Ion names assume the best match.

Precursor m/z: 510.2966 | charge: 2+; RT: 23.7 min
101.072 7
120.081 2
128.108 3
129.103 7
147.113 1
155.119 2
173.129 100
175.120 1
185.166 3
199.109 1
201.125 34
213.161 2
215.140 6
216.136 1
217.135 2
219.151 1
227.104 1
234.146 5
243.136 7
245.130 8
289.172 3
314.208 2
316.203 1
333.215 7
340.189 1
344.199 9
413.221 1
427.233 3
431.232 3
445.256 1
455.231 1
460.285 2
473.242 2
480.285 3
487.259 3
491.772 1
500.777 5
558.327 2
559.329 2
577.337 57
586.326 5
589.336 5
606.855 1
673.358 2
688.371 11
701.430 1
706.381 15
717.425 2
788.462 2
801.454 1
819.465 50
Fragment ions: [(147.113, "y(1)"), (234.146, "y(2)"), (333.215, "y(3)"), (480.285, "y(4)"), (577.337, "y(5)"), (289.172, "y(5) 2+"), (706.381, "y(6)"), (819.465, "y(7)"), (201.125, "b(2)"), (314.208, "b(3)"), (129.103, "y(1)-H2O"), (216.136, "y(2)-H2O"), (559.329, "y(5)-H2O"), (688.371, "y(6)-H2O"), (801.454, "y(7)-H2O"), (173.129, "a(2)"), (185.166, "internal-VI-CO"), (199.109, "internal-EP-CO"), (213.161, "internal-VI"), (215.140, "internal-IE-CO"), (217.135, "internal-PF-CO"), (227.104, "internal-EP"), (243.136, "internal-IE"), (245.130, "internal-PF"), (340.189, "internal-IEP"), (344.199, "internal-PFV"), (431.232, "internal-PFVS"), (473.242, "internal-EPFV"), (487.259, "internal-IEPF"), (120.081, "immonium F")]
Call: TVIEPFVSK 99%
Formula: C48H78N10O14
Calculated monoisotopic mass: 1018.5699 Da
Error: +8.6 ppm
Matched intensity: 88%
Bonds covered: 7 of 8
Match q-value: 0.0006
Neutral mass: 1018.579 Da
Order taken from the database: T1-V2

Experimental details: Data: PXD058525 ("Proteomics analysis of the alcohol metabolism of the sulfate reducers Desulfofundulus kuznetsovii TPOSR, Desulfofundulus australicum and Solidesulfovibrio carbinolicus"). The digest was prepared with trypsin. Tandem mass spectra were obtained on Orbitrap Exploris 480 by means of HCD fragmentation.